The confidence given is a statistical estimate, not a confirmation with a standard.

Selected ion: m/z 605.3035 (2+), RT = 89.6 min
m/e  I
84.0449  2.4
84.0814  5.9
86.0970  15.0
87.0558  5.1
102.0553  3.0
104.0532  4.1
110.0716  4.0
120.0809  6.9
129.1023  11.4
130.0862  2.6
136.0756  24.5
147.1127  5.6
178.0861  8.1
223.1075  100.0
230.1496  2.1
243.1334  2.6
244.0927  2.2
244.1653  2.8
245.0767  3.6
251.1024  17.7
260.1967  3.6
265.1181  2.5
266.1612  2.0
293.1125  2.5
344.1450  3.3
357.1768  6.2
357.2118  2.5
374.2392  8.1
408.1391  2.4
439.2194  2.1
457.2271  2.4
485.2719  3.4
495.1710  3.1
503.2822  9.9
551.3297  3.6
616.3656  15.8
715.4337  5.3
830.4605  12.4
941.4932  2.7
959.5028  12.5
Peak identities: [(147.1127, "y1"), (260.1967, "y2"), (374.2392, "y3"), (503.2822, "y4"), (616.3656, "y5"), (715.4337, "y6"), (830.4605, "y7"), (959.5028, "y8"), (251.1024, "b2"), (495.1710, "b4"), (129.1023, "y1-H2O"), (130.0862, "y1-NH3"), (357.2118, "y3-NH3"), (485.2719, "y4-H2O"), (941.4932, "y8-H2O"), (223.1075, "a2"), (243.1334, "internal-LE"), (244.0927, "internal-EN"), (245.0767, "internal-ED"), (265.1181, "internal-YE-CO"), (293.1125, "internal-YE"), (344.1450, "internal-EDV"), (357.1768, "internal-LEN"), (408.1391, "internal-YED"), (457.2271, "internal-EDVL"), (84.0449, "immonium E-H2O"), (84.0814, "immonium K-NH3"), (86.0970, "immonium L/I"), (87.0558, "immonium N"), (102.0553, "immonium E"), (136.0756, "immonium Y")]
Rank 1: SYEDVLENIK - firm, 99%
Modifications: none
Calculated monoisotopic mass: 1208.5925 Da
Precursor mass error: -0.0 ppm
Source protein: Sulfurtransferase (A0A8C4DVB8)
Protein's organism: Dicentrarchus labrax
Observed mass: 1208.592 Da

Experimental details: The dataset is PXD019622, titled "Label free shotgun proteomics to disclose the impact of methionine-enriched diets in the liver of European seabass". Derived from Dicentrarchus labrax. Sample conditions: material: liver; time: 85 days of feeding. The digest was prepared with trypsin. Measurements were performed with Q Exactive as the instrument.